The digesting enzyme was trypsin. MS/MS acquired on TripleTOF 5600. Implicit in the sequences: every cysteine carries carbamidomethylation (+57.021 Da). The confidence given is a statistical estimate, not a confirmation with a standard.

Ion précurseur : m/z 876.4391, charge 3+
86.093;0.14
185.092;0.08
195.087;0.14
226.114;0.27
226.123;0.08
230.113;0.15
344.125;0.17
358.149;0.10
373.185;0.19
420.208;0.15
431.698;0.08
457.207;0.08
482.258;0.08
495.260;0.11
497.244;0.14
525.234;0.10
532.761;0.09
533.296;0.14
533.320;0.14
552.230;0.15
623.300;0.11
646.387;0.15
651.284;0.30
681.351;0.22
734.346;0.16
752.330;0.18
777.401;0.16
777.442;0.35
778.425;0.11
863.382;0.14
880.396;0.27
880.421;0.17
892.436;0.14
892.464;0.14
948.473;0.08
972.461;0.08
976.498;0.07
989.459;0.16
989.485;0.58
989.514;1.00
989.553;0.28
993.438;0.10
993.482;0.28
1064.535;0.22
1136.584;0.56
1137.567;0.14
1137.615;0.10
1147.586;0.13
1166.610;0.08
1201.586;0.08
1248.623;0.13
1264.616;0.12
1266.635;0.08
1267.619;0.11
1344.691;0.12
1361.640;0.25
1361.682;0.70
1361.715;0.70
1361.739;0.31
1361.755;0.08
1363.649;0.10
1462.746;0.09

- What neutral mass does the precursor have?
  2626.295 Da, obtained as 3 × (m/z − 1.00728).

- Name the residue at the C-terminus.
  Arginine [R].

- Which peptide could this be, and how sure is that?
  GHNGWVTQIATTPQFPDMILSASR (99%)

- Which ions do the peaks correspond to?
  b2 at 195.087 | int(TQ) at 230.113 | int(PDM) at 344.125 | int(NGW) at 358.149 | int(PQF) at 373.185 | b8-H2O(2+) at 431.698 | y9(2+) at 495.260 | b9(2+) at 497.244 | b10(2+) at 532.761 | y5 at 533.296 | b5 at 552.230 | y6 at 646.387 | y12(2+) at 681.351 | b7-H2O at 734.346 | y7 at 777.442 | b8-NH3 at 863.382 | b8 at 880.396 | y8 at 892.464 | y9 at 989.514 | b9 at 993.482 | b10 at 1064.535 | y10 at 1136.584 | b11-H2O at 1147.586 | b12-H2O at 1248.623 | y11 at 1264.616 | b12 at 1266.635 | y12 at 1361.682 | b13 at 1363.649 | y13 at 1462.746